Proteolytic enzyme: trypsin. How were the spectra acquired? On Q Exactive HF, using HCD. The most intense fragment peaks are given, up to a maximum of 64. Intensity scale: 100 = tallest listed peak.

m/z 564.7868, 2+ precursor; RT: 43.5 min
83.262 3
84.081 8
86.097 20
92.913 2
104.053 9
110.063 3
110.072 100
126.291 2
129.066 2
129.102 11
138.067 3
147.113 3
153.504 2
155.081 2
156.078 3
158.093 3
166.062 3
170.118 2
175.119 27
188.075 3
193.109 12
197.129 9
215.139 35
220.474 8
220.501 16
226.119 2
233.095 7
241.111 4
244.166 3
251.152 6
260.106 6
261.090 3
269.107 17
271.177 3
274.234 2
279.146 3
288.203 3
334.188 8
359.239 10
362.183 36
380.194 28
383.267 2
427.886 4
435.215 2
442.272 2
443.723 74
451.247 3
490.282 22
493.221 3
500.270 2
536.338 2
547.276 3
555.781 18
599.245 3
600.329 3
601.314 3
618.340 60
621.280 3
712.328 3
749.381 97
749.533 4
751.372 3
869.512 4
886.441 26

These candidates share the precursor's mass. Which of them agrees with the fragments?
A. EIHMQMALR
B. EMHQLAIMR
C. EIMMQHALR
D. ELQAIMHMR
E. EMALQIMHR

Candidate A: EIHMQMALR.

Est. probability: 0.99
Identified fragments:
m/z 175.119: y1
m/z 288.203: y2
m/z 359.239: y3
m/z 490.282: y4
m/z 618.340: y5
m/z 749.381: y6
m/z 886.441: y7
m/z 443.723: y7++
m/z 500.270: y8++
m/z 380.194: b3
m/z 158.093: y1-NH3
m/z 271.177: y2-NH3
m/z 601.314: y5-NH3
m/z 435.215: y7-NH3++
m/z 362.183: b3-H2O
m/z 493.221: b4-H2O
m/z 621.280: b5-H2O
m/z 215.139: a2
m/z 555.781: prec-H2O++
m/z 241.111: internal-HM-CO
m/z 251.152: internal-IH
m/z 260.106: internal-MQ
m/z 269.107: internal-HM
m/z 86.097: immonium L/I
m/z 104.053: immonium M
m/z 110.072: immonium H